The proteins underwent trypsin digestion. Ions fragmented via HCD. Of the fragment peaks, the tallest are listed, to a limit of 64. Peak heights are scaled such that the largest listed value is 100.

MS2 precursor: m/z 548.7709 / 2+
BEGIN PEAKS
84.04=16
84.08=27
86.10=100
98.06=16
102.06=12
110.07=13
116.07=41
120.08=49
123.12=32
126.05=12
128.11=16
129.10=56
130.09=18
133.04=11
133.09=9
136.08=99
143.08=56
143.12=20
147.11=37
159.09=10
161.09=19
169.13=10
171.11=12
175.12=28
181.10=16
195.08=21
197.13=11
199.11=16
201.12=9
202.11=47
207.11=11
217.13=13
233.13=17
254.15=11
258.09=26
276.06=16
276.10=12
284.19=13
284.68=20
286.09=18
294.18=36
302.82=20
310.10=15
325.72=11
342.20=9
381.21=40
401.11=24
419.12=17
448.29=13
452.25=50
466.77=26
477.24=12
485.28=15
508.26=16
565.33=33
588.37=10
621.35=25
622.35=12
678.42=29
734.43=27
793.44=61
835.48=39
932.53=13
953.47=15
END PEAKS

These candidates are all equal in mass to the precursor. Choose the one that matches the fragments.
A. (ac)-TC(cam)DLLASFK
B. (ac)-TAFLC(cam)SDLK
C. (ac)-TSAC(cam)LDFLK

A, (ac)-TC(cam)DLLASFK.

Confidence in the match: 85%
Assigned peaks:
- 84.08: immonium K-NH3
- 86.10: immonium L/I
- 116.07: a1
- 120.08: immonium F
- 129.10: y1-H2O
- 130.09: y1-NH3
- 133.04: immonium C(cam)
- 147.11: y1
- 276.10: a2
- 286.09: b2-H2O
- 294.18: y2
- 342.20: int. DLL
- 381.21: y3
- 401.11: b3-H2O
- 419.12: b3
- 452.25: y4
- 477.24: y8^2+
- 565.33: y5
- 678.42: y6
- 793.44: y7
- 953.47: y8